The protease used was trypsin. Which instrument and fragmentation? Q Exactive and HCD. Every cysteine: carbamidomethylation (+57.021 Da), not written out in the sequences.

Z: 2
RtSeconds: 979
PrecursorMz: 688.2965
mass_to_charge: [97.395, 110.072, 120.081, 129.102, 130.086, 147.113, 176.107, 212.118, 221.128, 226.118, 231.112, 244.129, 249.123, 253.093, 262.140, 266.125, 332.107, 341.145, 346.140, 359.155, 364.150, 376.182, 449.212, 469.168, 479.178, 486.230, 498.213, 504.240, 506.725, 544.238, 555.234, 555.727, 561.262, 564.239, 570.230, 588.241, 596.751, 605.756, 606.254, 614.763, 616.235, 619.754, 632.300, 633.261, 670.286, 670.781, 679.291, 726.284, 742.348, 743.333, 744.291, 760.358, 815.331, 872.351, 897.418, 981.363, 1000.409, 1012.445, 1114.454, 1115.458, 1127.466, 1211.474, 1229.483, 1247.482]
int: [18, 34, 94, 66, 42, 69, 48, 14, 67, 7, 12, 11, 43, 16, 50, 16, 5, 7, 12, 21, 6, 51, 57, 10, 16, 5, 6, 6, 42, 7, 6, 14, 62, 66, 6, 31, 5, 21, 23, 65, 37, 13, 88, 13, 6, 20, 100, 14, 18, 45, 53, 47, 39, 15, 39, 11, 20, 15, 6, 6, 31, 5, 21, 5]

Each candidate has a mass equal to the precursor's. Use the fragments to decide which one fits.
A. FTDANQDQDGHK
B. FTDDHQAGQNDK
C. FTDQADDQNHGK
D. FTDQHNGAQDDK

FTDDHQAGQNDK, labeled B. Number of matched b and y ions: 9 for A, 24 for B, 9 for C and 11 for D.

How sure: 99%
Ion assignments: 679.291 = p-H2O^2+; 120.081 = immonium F; 632.300 = y6; 147.113 = y1; 221.128 = a2; 129.102 = y1-H2O; 564.239 = y10^2+; 614.763 = y11^2+; 561.262 = y5; 449.212 = y8^2+; 744.291 = b6; 376.182 = y3; 262.140 = y2; 760.358 = y7; 743.333 = y7-NH3; 249.123 = b2; 506.725 = y9^2+; 130.086 = y1-NH3; 815.331 = b7; 897.418 = y8; 616.235 = b5; 110.072 = immonium H; 588.241 = a5; 1127.466 = y10; 606.254 = y11-NH3^2+; 605.756 = y11-H2O^2+; 359.155 = y3-NH3; 1229.483 = b11; 1000.409 = b9; 742.348 = y7-H2O; 253.093 = internal DH; 479.178 = b4; 266.125 = internal HQ; 1012.445 = y9; 872.351 = b8; 555.727 = y10-NH3^2+; 726.284 = b6-H2O; 346.140 = b3-H2O; 231.112 = b2-H2O; 244.129 = y2-H2O; 469.168 = internal TDDH; 544.238 = y5-NH3; 1115.458 = b10 isotope; 1114.454 = b10; 364.150 = b3; 498.213 = y9-NH3^2+; 504.240 = y4; 555.234 = y10-H2O^2+; 1211.474 = b11-H2O; 332.107 = internal TDD; 486.230 = y4-H2O